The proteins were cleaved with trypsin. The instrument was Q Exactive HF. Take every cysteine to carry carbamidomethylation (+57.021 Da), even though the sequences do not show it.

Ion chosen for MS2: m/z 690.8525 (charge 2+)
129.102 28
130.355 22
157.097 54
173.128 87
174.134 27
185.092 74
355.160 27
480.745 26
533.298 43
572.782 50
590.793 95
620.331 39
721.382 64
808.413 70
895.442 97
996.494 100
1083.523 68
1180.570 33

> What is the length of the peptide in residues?
13 residues in total.

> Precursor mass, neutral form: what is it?
1379.690 Da = 2 × (m/z − 1.00728).

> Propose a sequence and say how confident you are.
{"SLPSTSSTSSTK(ac)R": 0.99}

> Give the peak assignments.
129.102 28 ?
130.355 22 ?
157.097 54 int(PS-CO)
173.128 87 a2
174.134 27 ?
185.092 74 int(PS)
355.160 27 ?
480.745 26 ?
533.298 43 y4
572.782 50 ?
590.793 95 y11++
620.331 39 y5
721.382 64 y6
808.413 70 y7
895.442 97 y8
996.494 100 y9
1083.523 68 y10
1180.570 33 y11